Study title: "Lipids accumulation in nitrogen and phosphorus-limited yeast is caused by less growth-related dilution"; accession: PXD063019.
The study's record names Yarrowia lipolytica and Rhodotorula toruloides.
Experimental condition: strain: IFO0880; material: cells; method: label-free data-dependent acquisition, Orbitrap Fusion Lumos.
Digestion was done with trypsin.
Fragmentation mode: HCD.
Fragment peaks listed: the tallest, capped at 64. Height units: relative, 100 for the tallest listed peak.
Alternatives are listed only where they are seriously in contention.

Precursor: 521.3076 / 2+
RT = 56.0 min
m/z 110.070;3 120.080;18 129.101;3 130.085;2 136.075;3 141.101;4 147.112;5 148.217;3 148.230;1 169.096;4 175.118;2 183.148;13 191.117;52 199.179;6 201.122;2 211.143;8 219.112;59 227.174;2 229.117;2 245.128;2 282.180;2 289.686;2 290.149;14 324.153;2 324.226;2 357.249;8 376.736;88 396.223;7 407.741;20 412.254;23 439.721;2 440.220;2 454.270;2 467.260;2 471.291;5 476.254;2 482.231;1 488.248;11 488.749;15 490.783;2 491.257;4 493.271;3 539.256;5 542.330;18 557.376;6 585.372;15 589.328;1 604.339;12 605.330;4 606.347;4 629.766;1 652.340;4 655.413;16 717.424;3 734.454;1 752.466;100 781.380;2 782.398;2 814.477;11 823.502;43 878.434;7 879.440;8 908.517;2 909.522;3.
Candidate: AFAPIANPIK 99%
Modified residues: none | Formula: C50H80N12O12 | Matched intensity: 72% | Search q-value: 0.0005 | Protein match: S-formylglutathione hydrolase (FGENESH: predicted gene_10.302, A0A0K3CIW3) | Organism: Rhodotorula toruloides | Measured neutral mass: 1040.601 Da | Specificity: one end was not made by the enzyme | Order not shown by the fragments: A1-F2, P8-I9
Peak labels:
120.080,imm. F
129.101,y1-H2O
130.085,y1-NH3
141.101,AP-CO internal
147.112,y1
169.096,AP internal
183.148,PI-CO internal
191.117,a2
211.143,PI internal
219.112,b2
282.180,API internal
290.149,b3
357.249,y3
376.736,y7^2
396.223,PIAN internal
412.254,y8^2
471.291,y4
542.330,y5
655.413,y6
752.466,y7
823.502,y8